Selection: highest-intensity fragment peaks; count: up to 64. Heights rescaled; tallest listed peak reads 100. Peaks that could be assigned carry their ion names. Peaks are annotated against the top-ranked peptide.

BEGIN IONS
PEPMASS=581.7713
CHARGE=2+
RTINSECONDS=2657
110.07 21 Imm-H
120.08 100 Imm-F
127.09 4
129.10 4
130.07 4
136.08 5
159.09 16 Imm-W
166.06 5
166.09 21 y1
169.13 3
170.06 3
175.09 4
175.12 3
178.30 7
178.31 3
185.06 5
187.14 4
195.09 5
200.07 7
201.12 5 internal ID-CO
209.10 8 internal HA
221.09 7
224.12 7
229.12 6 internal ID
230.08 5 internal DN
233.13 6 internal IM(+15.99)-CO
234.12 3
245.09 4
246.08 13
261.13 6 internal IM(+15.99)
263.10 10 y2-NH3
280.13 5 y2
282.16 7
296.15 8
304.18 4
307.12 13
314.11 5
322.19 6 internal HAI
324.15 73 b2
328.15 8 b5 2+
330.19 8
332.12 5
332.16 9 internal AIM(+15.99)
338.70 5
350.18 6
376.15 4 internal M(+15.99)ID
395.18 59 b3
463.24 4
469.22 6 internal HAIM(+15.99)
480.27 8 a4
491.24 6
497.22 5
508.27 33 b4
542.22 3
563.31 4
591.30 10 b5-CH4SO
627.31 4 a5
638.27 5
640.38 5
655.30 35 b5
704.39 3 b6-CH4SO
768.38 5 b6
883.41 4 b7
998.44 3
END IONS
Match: WHAIM(+15.99)IDNF
Posterior probability: 0.99
Also possible: nothing close
PTMs: oxidation on M5
Monoisotopic mass: 1161.5277 Da
Backbone bonds with an ion: 7 of 8
Neutral mass: 1161.528 Da
Residues the ladder does not order: W1-H2

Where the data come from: The biological source of the sample is Scylla paramamosain. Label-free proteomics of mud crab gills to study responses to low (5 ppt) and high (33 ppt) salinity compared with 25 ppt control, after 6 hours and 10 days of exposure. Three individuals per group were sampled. Gill proteins extracted with 8 M urea and sonication, cleaned up, separated by SDS-PAGE in five fractions, in-gel trypsin digestion, fractions pooled; C18 nanoLC with 194 min gradient on Orbitrap Fusion Lumos, DDA HCD; MaxQuant LFQ. The sample was digested using trypsin. Precursors were fragmented using HCD; instrument: Orbitrap Fusion Lumos.